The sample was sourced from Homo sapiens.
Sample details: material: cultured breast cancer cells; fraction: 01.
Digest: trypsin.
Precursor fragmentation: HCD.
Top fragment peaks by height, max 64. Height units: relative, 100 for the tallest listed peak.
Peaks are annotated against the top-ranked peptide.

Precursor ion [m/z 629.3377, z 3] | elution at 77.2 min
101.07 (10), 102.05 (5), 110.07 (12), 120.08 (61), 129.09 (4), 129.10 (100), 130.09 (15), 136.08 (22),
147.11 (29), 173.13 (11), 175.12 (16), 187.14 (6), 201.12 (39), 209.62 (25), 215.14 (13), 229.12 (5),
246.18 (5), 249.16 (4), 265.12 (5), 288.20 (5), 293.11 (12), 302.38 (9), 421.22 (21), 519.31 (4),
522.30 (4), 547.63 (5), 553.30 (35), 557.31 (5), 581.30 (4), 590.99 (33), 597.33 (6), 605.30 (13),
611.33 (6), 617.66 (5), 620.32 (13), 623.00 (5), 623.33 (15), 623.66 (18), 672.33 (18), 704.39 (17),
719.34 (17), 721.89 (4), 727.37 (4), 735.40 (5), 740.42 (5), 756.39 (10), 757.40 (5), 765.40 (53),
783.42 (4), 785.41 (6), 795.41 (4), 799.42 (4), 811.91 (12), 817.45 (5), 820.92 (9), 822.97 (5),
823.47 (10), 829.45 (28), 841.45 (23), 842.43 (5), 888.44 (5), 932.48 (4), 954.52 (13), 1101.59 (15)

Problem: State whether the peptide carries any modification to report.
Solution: Negative.

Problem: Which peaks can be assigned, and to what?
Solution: {"147.11": "y1", "246.18": "y2", "704.39": "y6", "841.45": "y7", "421.22": "y7^2", "954.52": "y8", "1101.59": "y9", "721.89": "y12^2", "765.40": "y13^2", "829.45": "y14^2", "553.30": "y14^3", "590.99": "y15^3", "229.12": "b2", "672.33": "b6", "785.41": "b7", "932.48": "b8", "820.92": "b14^2", "129.10": "y1-H2O", "130.09": "y1-NH3", "756.39": "y13-H2O^2", "811.91": "b14-H2O^2", "201.12": "a2", "623.33": "precursor-H2O^3", "623.66": "precursor-NH3^3", "187.14": "int. LT-CO", "215.14": "int. LT", "102.05": "Imm-E", "110.07": "Imm-H", "120.08": "Imm-F"}

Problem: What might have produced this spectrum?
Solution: DLKSNNIFLHEDLTVK (confidence 99%)